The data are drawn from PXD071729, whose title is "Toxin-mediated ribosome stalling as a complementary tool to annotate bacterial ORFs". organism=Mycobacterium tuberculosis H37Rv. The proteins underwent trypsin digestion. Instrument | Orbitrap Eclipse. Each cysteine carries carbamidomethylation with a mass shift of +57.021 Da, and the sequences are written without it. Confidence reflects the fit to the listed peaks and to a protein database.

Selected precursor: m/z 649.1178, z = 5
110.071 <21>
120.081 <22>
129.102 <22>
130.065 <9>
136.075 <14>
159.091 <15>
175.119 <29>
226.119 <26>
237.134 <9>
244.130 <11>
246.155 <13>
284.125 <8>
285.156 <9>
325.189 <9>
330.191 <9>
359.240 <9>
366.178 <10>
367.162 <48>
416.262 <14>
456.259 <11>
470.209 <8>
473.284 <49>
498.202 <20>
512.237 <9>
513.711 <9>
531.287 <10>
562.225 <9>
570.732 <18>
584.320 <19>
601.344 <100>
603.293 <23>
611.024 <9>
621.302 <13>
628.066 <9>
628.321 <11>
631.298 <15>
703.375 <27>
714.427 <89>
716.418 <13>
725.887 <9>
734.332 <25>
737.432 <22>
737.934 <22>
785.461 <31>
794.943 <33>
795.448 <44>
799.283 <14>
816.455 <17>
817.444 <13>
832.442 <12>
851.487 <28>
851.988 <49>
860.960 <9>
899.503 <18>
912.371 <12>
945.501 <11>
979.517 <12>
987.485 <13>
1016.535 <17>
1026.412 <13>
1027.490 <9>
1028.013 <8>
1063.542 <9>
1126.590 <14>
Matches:
- HVPPGDMPGGTAAADAAHTEDKVAELTADLQR [0.90]
Formula: C136H217N41O49S; Theoretical neutral mass: 3240.5470 Da; Error: +1.7 ppm; Explained intensity: 18%; Backbone bonds with an ion: 10 of 31; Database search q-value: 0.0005; Source protein: Protein GrpE (grpE, P9WMT5); Residues: 33-64; Taxon: Mycobacterium tuberculosis; Measured neutral mass: 3240.553 Da; Residues whose order the peaks leave open: H1-V2, P3-D6, P8-V23, T27-A28, L30-Q31
Annotation: 175.119 -> y1, 416.262 -> y3, 531.287 -> y4, 703.375 -> y6, 816.455 -> y7, 945.501 -> y8, 1016.535 -> y9, 237.134 -> b2, 603.293 -> b6, 734.332 -> b7, 584.320 -> y5-H2O, 110.071 -> imm(H)